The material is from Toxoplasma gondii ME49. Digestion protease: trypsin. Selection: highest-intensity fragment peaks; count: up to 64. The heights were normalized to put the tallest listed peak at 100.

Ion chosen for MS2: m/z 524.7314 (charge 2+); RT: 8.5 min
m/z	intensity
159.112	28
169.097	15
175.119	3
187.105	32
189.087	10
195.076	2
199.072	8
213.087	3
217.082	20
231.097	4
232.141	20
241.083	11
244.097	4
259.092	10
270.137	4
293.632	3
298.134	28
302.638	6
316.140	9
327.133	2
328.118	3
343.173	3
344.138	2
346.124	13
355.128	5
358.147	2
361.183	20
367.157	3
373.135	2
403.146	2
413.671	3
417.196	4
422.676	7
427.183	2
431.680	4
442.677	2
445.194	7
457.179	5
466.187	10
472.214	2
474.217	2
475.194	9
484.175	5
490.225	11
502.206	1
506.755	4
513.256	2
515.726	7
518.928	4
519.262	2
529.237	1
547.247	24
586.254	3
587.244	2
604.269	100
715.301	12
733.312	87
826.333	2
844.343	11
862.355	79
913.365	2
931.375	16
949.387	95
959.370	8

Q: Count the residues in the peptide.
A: It contains 10 residues.

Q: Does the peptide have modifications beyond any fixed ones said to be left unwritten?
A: No, none to report.

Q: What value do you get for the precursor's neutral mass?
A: 1047.448 Da [(m/z − 1.00728) × 2].

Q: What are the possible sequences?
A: VSEEGGEEGR - 99%

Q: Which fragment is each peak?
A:
175.119  y1
232.141  y2
361.183  y3
490.225  y4
547.247  y5
604.269  y6
302.638  y6++
733.312  y7
367.157  y7++
862.355  y8
431.680  y8++
949.387  y9
475.194  y9++
187.105  b2
445.194  b4
343.173  y3-H2O
472.214  y4-H2O
529.237  y5-H2O
586.254  y6-H2O
587.244  y6-NH3
293.632  y6-H2O++
715.301  y7-H2O
844.343  y8-H2O
422.676  y8-H2O++
931.375  y9-H2O
466.187  y9-H2O++
169.097  b2-H2O
427.183  b4-H2O
159.112  a2
417.196  a4
515.726  precursor-H2O++
189.087  internal SE-CO
199.072  internal SE-H2O
217.082  internal SE
231.097  internal EE-CO
241.083  internal EE-H2O
259.092  internal EE
346.124  internal SEE
373.135  internal EEGG
403.146  internal SEEG

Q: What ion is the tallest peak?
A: m/z 604.269, ion y6, the last 6 residues (GGEEGR), charge 1+.

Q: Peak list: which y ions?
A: y1, y2, y3, y4, y5, y6, y7, y8 and y9.